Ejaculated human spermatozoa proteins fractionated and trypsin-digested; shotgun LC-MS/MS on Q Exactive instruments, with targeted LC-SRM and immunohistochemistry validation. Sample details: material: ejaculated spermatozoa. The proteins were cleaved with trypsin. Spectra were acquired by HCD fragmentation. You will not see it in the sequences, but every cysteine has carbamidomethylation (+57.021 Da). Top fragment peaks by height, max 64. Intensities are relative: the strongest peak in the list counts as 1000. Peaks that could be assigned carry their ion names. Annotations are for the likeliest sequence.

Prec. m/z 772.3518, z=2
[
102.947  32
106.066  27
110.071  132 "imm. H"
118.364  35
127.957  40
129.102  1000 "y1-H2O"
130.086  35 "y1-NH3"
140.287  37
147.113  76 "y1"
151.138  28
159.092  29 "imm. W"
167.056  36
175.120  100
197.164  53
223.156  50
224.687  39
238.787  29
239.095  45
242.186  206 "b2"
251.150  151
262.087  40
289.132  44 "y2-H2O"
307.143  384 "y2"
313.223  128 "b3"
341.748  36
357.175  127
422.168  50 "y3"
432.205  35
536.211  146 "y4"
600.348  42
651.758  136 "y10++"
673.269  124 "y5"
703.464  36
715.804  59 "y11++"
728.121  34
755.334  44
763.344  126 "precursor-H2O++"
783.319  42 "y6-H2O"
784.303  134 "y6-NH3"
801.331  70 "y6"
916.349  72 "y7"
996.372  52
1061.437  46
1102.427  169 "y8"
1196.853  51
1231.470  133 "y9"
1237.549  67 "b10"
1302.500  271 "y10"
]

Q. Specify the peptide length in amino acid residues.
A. It has 12 residues.

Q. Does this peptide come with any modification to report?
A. None.

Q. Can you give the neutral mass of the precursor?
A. Subtract 1.00728 from the m/z and multiply the result by 2: 1542.689 Da.

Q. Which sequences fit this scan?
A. LKAEWDQHNDCK
Posterior probability: 99%
Also possible: none

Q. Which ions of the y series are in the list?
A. y1, y2, y3, y4, y5, y6, y7, y8, y9, y10 and y11.

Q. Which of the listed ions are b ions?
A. b2, b3 and b10.

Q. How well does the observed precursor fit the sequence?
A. m/z (calc) = 772.3515; error = +0.3 ppm.

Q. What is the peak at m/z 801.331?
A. It is y6 at m/z 801.331: the last 6 residues (QHNDCK), charge 1+.